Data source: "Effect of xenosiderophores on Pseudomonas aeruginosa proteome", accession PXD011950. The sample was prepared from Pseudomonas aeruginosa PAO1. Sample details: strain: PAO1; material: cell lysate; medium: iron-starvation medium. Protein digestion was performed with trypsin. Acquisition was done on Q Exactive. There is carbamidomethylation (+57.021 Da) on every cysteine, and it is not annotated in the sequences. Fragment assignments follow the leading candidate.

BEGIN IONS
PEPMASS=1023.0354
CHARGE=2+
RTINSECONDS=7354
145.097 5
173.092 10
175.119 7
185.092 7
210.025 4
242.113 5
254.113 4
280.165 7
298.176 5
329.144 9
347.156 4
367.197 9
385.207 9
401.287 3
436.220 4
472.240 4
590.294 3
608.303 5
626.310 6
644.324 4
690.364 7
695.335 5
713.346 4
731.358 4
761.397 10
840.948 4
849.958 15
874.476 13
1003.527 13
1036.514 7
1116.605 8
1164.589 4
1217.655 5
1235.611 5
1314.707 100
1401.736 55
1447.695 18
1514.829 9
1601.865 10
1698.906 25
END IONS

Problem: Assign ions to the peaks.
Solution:
| m/z | ion |
|---|---|
| 145.097 | a2 |
| 173.092 | b2 |
| 175.119 | y1 |
| 185.092 | int. SP |
| 242.113 | b3-H2O |
| 280.165 | int. PSL-H2O |
| 298.176 | int. PSL |
| 329.144 | b4-H2O |
| 347.156 | b4 |
| 385.207 | int. SPSL |
| 401.287 | y3 |
| 626.310 | b7-H2O |
| 644.324 | b7 |
| 690.364 | y5 |
| 713.346 | b8-H2O |
| 731.358 | b8 |
| 761.397 | y6 |
| 840.948 | y15-H2O 2+ |
| 849.958 | y15 2+ |
| 874.476 | y7 |
| 1003.527 | y8 |
| 1116.605 | y9 |
| 1217.655 | y10 |
| 1314.707 | y11 |
| 1401.736 | y12 |
| 1514.829 | y13 |
| 1601.865 | y14 |
| 1698.906 | y15 |

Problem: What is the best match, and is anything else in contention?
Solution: TASSPSLSPTLELACELIR
How sure: 0.99